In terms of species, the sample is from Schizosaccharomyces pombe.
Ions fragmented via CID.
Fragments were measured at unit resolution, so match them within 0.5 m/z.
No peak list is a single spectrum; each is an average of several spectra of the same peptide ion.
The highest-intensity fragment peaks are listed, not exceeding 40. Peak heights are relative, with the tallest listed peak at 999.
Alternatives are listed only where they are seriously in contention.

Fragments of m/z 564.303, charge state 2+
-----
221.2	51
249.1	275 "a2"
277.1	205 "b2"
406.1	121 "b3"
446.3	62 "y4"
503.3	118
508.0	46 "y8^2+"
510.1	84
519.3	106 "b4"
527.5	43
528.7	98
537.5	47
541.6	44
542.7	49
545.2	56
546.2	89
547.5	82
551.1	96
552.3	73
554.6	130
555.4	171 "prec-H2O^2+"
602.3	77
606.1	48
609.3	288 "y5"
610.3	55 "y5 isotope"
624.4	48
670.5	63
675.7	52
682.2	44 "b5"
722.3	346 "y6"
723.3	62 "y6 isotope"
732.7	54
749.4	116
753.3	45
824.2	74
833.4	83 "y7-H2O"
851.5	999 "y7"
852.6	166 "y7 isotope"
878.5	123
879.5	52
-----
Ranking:
* LYELYDLAK 99%
Modifications: none
Formula: C54H82N10O16
Calculated mass: 1126.5910 Da
From protein: Inositol hexakisphosphate and diphosphoinositol-pentakisphosphate kinase (asp1, O74429)
Residues: 742-750
Order not fixed by the main ion series: D6-K9